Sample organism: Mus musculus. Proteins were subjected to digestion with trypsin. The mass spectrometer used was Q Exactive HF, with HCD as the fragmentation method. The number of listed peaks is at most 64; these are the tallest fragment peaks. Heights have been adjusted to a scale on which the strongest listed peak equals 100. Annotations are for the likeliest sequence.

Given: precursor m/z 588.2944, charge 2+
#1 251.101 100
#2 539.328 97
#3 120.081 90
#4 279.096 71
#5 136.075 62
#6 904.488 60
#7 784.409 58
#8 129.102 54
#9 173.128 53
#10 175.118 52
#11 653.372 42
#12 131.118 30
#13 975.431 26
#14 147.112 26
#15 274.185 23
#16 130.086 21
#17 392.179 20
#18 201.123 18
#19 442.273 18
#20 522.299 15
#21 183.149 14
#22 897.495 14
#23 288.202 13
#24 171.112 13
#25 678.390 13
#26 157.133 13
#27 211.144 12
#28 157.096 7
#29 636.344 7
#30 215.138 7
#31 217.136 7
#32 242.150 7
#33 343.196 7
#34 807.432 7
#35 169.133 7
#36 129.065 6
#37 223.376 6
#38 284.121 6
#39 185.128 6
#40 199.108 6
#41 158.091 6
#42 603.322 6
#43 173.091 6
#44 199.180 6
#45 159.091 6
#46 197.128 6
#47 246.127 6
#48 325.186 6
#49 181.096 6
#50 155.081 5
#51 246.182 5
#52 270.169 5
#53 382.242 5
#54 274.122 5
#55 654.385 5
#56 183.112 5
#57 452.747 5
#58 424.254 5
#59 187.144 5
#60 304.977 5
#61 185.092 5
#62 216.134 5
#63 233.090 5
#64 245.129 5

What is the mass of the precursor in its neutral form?
A neutral mass of 1174.574 Da follows from (m/z − 1.00728) × 2.

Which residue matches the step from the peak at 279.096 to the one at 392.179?
gap=113.083; residue=leucine or isoleucine (L/I); residue mass=113.084

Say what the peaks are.
y1 +R at 175.118; y4 +PLG at 442.273; y5 +P at 539.328; y5^2 at 270.169; y6 +N at 653.372; y7 +M at 784.409; y8 +I at 897.495; b2 +DY at 279.096; b3 +I at 392.179; y1-17 at 158.091; y5-17 at 522.299; y6-17 at 636.344; a2 at 251.101; int LG at 171.112; int PL-28 at 183.149; int PL at 211.144; int IM-28 at 217.136; int IM at 245.129; imm(Y) at 136.075

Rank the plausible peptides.
DYIMNPPLGR
Chance of being right: 0.99

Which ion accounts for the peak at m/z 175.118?
At m/z 175.118: y1, corresponding to the last residue (R), charge 1+.